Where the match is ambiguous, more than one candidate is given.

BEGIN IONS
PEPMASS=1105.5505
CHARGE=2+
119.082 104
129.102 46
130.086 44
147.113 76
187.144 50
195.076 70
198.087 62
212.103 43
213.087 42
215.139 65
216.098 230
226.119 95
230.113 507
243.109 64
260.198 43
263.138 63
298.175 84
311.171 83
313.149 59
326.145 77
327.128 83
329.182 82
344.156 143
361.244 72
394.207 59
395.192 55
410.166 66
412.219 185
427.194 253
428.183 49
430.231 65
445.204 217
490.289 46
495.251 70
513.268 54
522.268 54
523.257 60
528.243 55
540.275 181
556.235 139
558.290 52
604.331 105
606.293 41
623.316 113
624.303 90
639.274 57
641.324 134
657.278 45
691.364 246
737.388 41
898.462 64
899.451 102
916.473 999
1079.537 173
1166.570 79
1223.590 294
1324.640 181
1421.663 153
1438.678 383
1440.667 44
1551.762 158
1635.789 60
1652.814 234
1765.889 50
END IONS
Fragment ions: 916.473 = y8; 230.113 = b2; 1438.678 = y13; 1223.590 = y11; 427.194 = b4-18; 691.364 = y6; 1652.814 = y15; 216.098 = internal NT; 445.204 = b4; 540.275 = b5-18; 1324.640 = y12; 1079.537 = y9; 1551.762 = y14; 1421.663 = y13-17; 344.156 = b3; 556.235 = internal PQSNE; 641.324 = b6-18; 604.331 = y5; 899.451 = y8-17; 226.119 = internal PQ; 311.171 = internal NTL-18; 327.128 = b3-17; 329.182 = internal NTL; 1166.570 = y10; 326.145 = b3-18; 147.113 = y1; 361.244 = y3; 430.231 = internal NTLT; 215.139 = internal TL; 898.462 = y8-18; 243.109 = internal QN; 198.087 = internal NT-18; 1635.789 = y15-17; 313.149 = internal PQS; 558.290 = b5; 1765.889 = y16; 187.144 = internal TL-28; 428.183 = b4-17; 129.102 = y1-18; 490.289 = y4; 130.086 = y1-17; 260.198 = y2; 212.103 = b2-18; 213.087 = b2-17
Matches: {"TQNTLTINTGSYPQSNETLK": "very strong"}
Chemical formula: C93H152N26O36
Share of listed intensity explained: 82%
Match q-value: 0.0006
Precursor neutral mass: 2209.086 Da

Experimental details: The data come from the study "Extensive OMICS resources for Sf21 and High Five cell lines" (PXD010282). The study's record names Spodoptera frugiperda and Trichoplusia ni. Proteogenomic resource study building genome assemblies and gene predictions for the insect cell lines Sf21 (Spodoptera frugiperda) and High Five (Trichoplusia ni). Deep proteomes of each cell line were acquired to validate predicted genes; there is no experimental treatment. Conditions of this sample: strain: Sf21; material: cells; extract: tryptic peptides, high pH reversed-phase prefractionated; method: MaxQuant Andromeda peak list, HCD FTMS. Protein digestion was performed with trypsin. Fragment m/z values are singly charged equivalents where a charge could be assigned, and as recorded otherwise.